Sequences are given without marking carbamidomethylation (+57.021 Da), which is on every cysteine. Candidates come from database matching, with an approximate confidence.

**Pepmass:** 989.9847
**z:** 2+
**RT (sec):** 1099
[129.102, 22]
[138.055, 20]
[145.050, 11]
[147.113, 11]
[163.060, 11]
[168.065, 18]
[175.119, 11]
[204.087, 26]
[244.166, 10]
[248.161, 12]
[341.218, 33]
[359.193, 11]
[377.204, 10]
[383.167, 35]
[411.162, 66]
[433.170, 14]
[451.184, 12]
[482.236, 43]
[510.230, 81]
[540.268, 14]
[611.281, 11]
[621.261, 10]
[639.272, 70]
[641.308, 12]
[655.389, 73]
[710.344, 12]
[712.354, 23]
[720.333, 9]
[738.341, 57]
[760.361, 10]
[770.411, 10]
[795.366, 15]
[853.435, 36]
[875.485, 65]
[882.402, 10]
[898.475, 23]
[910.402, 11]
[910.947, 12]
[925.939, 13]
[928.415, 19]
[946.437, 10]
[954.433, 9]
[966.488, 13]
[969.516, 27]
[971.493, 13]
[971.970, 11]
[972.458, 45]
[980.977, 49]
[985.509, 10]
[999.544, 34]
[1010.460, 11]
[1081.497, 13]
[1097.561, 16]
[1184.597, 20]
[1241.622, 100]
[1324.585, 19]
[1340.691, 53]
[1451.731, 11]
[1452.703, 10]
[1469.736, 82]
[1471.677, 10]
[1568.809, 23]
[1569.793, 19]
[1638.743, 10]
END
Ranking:
1. GTDHVEVGSQAGADGTRPPK | secure
Chemical formula: C81H131N27O31 | Theoretical neutral mass: 1977.9504 Da | Stretches of unproven order: G1-T2, G12-A13, G15-R17
Ion assignments: y1-H2O = 129.102; y1 = 147.113; y2 = 244.166; y3 = 341.218; a4 = 383.167; b4 = 411.162; a5 = 482.236; b5 = 510.230; a6 = 611.281; b6-H2O = 621.261; b6 = 639.272; y6 = 655.389; a7 = 710.344; b7-H2O = 720.333; b7 = 738.341; y7 = 770.411; b8 = 795.366; y17++ = 853.435; b9 = 882.402; y9 = 898.475; y18++ = 910.947; y10 = 969.516; precursor-H2O++ = 980.977; b10 = 1010.460; b11 = 1081.497; y11 = 1097.561; y12 = 1184.597; y13 = 1241.622; b14 = 1324.585; y14 = 1340.691; y15-H2O = 1451.731; y15-NH3 = 1452.703; y15 = 1469.736; y16 = 1568.809; b17 = 1638.743

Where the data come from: The sample originates from Homo sapiens. Sample details: material: liver tissue; method: LC-MS/MS, Q Exactive HF. Fragmentation | HCD.